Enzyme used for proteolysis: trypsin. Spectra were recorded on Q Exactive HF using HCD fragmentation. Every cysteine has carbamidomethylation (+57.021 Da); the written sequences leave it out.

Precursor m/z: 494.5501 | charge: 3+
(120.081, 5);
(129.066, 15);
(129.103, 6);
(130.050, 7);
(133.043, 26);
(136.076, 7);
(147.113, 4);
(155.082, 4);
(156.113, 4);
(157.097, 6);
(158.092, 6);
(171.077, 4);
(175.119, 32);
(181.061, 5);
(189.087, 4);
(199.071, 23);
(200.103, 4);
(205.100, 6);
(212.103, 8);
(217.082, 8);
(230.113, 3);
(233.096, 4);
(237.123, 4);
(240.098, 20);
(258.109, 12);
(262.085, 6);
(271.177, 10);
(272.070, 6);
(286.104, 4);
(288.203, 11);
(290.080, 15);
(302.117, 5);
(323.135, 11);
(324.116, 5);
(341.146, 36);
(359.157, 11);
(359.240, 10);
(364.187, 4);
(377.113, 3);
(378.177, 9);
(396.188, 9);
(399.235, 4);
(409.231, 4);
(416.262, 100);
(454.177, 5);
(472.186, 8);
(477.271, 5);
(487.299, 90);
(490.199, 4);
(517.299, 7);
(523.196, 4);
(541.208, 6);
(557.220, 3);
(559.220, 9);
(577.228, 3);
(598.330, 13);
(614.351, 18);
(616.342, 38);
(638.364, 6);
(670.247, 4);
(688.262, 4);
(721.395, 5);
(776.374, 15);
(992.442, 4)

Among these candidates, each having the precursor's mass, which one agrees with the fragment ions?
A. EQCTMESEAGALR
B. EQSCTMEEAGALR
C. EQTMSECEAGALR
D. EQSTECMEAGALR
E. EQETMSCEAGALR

Candidate C: EQTMSECEAGALR.

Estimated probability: 0.99
Fragment annotation: 129.066 (int AG), 133.043 (imm(C(cam))), 158.092 (y1-NH3), 175.119 (y1), 189.087 (int SE-CO), 199.071 (int SE-H2O), 200.103 (int AGA), 205.100 (int TM-CO), 217.082 (int SE), 230.113 (a2), 233.096 (int TM), 240.098 (b2-H2O), 258.109 (b2), 262.085 (int EC-CO), 271.177 (y2-NH3), 272.070 (int EC-H2O), 288.203 (y2), 290.080 (int EC), 341.146 (b3-H2O), 359.157 (b3), 359.240 (y3), 377.113 (int SEC), 399.235 (y4-NH3), 416.262 (y4), 472.186 (b4-H2O), 487.299 (y5), 490.199 (b4), 559.220 (b5-H2O), 577.228 (b5), 598.330 (y6-H2O), 616.342 (y6), 688.262 (b6-H2O), 776.374 (y7), 992.442 (y9)